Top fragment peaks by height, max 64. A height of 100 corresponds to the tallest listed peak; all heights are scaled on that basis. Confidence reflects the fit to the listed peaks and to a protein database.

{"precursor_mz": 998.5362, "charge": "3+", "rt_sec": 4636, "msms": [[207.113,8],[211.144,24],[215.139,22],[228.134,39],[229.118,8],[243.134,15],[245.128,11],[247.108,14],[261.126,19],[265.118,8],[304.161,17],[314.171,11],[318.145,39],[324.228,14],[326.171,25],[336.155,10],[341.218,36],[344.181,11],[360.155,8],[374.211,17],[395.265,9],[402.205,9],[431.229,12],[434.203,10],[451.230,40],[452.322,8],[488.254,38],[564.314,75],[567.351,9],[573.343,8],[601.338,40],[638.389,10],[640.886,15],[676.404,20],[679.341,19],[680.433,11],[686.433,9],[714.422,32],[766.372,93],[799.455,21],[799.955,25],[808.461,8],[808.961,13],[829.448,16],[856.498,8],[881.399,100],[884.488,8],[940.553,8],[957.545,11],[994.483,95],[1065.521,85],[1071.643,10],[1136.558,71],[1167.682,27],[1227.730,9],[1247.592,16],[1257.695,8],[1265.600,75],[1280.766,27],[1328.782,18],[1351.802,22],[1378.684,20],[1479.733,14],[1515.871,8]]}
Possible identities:
  NILM[Oxidation]LLDKPLIAYTIEAAIDSDIFER	0.99
PTMs: oxidation on M4 | Calculated monoisotopic mass: 2992.5831 Da | Backbone bonds with an ion: 22 of 25 | Source protein: N-acylneuraminate cytidylyltransferase (neuA, B6EHC0) | Protein positions: 22-47 | Organism: Aliivibrio salmonicida | Order not fixed by the main ion series: N1-I2, P9-L10, E25-R26
Identified fragments: PL internal (211.144); TI internal (215.139); b2 (228.134); LD internal (229.118); IE internal (243.134); YT-H2O internal (247.108); LM[Oxidation] internal (261.126); YT internal (265.118); y2 (304.161); IEA internal (314.171); AYT-H2O internal (318.145); PLI internal (324.228); TIE-H2O internal (326.171); AYT internal (336.155); b3 (341.218); TIE internal (344.181); ILM[Oxidation] internal (374.211); PLIA internal (395.265); y3-NH3 (434.203); y3 (451.230); KPLI internal (452.322); b4 (488.254); y4 (564.314); a5 (573.343); b5 (601.338); b11^2+ (640.886); b12^2+ (676.404); y5 (679.341); b6 (714.422); y6 (766.372); b14-H2O^2+ (799.455); b14-H2O^2+ 13C (799.955); b14^2+ (808.461); b14^2+ 13C (808.961); b7 (829.448); y7 (881.399); b8 (957.545); y8 (994.483); y9 (1065.521); y10 (1136.558); b10 (1167.682); y11-H2O (1247.592); y11 (1265.600); b11 (1280.766); b12 (1351.802); y12 (1378.684); y13 (1479.733)

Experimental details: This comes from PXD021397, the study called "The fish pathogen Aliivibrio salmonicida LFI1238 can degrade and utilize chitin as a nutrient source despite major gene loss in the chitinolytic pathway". The sample derives from Aliivibrio salmonicida LFI1238. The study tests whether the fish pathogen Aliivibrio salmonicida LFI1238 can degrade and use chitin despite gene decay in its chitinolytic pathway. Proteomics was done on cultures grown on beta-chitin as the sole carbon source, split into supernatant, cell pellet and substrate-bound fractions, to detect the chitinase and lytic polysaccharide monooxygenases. Protein cleavage by trypsin. Measured on Q Exactive (HCD).